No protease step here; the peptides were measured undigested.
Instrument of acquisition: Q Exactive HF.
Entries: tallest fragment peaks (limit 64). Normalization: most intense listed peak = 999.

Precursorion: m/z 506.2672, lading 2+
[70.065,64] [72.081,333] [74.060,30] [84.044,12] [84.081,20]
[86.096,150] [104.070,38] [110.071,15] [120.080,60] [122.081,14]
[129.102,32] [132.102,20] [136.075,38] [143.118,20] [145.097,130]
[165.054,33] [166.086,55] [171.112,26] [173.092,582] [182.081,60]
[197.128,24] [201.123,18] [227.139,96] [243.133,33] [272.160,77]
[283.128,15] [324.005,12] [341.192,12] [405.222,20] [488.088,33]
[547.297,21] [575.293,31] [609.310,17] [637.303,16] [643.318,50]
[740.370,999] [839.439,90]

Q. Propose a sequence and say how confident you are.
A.
#1 TAVPSRSFF	probable, 95%

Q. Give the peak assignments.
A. y6+ 740.37 | b2+ 173.09 | Imm-V 72.08 | a2+ 145.10 | y7+ 839.44 | b3+ 272.16 | Imm-P 70.07 | Imm-F 120.08 | y1+ 166.09 | y5+ 643.32 | int PSRSF 575.29 | a1+ 74.06 | int AV 171.11 | int VP 197.13 | int AV-CO 143.12 | int PSR 341.19

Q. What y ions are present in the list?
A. y1, y5, y6 and y7.